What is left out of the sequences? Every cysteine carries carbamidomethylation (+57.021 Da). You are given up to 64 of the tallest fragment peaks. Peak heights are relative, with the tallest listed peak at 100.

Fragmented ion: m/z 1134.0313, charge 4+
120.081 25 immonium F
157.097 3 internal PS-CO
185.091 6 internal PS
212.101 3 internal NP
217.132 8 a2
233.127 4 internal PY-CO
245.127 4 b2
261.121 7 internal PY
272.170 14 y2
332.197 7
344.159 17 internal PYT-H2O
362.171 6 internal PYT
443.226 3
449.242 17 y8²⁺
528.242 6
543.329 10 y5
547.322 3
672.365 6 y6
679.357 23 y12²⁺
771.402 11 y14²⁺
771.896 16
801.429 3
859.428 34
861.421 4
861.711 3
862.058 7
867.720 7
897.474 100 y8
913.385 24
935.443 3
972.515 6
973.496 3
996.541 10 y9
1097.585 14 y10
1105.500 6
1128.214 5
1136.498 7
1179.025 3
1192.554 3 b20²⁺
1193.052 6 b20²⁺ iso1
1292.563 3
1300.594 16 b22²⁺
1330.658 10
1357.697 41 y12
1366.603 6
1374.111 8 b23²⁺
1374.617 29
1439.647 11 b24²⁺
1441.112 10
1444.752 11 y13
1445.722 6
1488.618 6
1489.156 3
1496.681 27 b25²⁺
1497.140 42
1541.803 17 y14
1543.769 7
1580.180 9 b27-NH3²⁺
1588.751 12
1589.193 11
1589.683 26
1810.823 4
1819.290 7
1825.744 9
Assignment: FPPIQSIHVSQDERECTMDLSEFMNPSPYTVPQEASLPR - fairly confident, 90%
Calculated monoisotopic mass: 4532.1087 Da
Precursor mass error: -2.8 ppm
Bonds covered: 14 of 38
Precursor neutral mass: 4532.096 Da

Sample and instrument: Origin (species): Homo sapiens. The sample: extract: whole proteome; method: triplex SILAC (light/medium/heavy), basic reversed-phase fractionation, Q Exactive; silac mix: light lenalidomide 1 uM, medium lenalidomide 10 uM, heavy DMSO; fraction: 18. The proteins were cleaved with trypsin. Fragmentation | HCD.